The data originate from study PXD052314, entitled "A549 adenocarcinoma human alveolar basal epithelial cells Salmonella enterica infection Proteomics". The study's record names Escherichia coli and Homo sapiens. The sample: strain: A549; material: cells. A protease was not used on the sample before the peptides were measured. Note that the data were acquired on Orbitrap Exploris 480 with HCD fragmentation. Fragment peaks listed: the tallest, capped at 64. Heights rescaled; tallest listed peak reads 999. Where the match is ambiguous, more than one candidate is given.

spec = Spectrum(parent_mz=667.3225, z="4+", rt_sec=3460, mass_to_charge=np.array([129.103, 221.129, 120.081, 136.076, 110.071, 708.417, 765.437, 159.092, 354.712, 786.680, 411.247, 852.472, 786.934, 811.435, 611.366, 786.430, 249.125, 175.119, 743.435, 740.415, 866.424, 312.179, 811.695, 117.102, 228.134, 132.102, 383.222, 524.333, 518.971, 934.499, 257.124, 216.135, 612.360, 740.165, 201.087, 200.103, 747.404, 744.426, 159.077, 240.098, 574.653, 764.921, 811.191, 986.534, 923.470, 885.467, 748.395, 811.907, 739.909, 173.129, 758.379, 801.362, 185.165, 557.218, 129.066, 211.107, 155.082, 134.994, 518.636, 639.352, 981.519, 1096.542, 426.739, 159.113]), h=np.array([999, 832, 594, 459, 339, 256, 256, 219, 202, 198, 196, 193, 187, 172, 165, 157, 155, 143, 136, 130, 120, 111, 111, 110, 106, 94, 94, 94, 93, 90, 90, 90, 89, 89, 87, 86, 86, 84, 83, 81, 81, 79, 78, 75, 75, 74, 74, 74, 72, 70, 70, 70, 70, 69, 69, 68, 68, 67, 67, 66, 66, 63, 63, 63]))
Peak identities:
221.129  a2
120.081  imm. F
136.076  imm. Y
110.071  imm. H
708.417  y6
765.437  y7
159.092  imm. W
354.712  y6++
411.247  y3
852.472  y8
611.366  y5
249.125  b2
175.119  y1
866.424  y15++
312.179  y2
383.222  y7++
524.333  y4
257.124  int. QQ
216.135  int. SK
155.082  int. GP
981.519  y9
1096.542  y10
426.739  y8++
Suggested sequence: TFQQMWISKQEYDESGPSIVHR
Reliability: near certain
Modified residues: none
Formula: C118H176N32O37S
Precursor mass error: +0.5 ppm
Matched intensity: 51%
Backbone bonds with an ion: 12 of 21
Order not fixed by the main ion series: T1-F2, Q3-I7, S8-Y12